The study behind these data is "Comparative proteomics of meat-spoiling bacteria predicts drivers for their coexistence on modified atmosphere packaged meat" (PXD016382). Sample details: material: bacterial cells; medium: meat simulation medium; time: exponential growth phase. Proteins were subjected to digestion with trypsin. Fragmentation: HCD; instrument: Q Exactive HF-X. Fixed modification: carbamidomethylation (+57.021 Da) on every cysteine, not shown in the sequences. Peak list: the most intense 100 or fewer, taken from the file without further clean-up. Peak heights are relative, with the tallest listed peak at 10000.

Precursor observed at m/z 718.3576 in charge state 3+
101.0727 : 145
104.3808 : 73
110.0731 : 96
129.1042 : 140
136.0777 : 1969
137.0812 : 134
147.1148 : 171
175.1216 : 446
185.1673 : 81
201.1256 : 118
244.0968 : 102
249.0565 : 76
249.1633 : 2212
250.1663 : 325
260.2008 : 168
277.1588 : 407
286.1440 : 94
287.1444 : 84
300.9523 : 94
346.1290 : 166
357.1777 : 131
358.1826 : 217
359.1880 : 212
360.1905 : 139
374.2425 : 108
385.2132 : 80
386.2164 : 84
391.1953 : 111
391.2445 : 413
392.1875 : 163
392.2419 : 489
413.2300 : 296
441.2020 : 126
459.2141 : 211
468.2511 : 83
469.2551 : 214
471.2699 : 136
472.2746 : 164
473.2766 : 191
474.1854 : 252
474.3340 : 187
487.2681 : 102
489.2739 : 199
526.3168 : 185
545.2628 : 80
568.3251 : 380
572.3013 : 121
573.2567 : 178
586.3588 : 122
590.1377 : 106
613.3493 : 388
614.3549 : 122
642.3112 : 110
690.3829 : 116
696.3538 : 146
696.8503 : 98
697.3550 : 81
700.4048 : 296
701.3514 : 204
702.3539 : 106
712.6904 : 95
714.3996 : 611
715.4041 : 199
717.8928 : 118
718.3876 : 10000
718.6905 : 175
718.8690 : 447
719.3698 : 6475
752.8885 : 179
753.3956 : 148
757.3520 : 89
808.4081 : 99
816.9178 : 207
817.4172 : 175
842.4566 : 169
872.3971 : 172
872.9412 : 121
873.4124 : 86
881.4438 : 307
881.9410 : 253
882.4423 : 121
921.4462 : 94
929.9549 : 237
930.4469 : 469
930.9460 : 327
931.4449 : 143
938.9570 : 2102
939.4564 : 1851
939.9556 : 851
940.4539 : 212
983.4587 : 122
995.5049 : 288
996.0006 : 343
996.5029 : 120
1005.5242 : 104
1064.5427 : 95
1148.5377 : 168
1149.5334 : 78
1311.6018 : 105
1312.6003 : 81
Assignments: [(249.1633, "a(2)"), (938.9570, "y(15) 2+"), (136.0777, "imm. Y"), (939.4564, "y(15) 2+ 13C"), (939.9556, "y(15) 2+ 13C2"), (714.3996, "y(6)"), (930.4469, "y(15)-NH3 2+"), (175.1216, "y(1)"), (277.1588, "b(2)"), (613.3493, "y(5)"), (996.0006, "y(16) 2+ 13C"), (930.9460, "y(15)-NH3 2+ 13C"), (250.1663, "a(2) 13C"), (881.4438, "y(14) 2+"), (413.2300, "y(3)"), (995.5049, "y(16) 2+"), (881.9410, "y(14) 2+ 13C"), (929.9549, "y(15)-H2O 2+"), (940.4539, "y(15) 2+ 13C3"), (816.9178, "y(13) 2+"), (715.4041, "y(6) 13C"), (526.3168, "y(4)"), (752.8885, "y(12) 2+"), (817.4172, "y(13) 2+ 13C"), (842.4566, "y(7)"), (1148.5377, "b(9)"), (392.1875, "b(3)"), (753.3956, "y(12) 2+ 13C"), (101.0727, "imm. Q"), (931.4449, "y(15)-NH3 2+ 13C2"), (137.0812, "imm. Y 13C"), (614.3549, "y(5) 13C"), (882.4423, "y(14) 2+ 13C2"), (996.5029, "y(16) 2+ 13C2"), (201.1256, "SL internal"), (1311.6018, "b(10)"), (1005.5242, "y(8)"), (808.4081, "y(13)-NH3 2+"), (110.0731, "imm. H"), (921.4462, "b(15) 2+"), (1312.6003, "b(10) 13C"), (1149.5334, "b(9) 13C")]
Interpretation: YIDEQLRDDYQTSLTHR (99%)
Elemental formula: C92H141N27O33
Calculated monoisotopic mass: 2152.0185 Da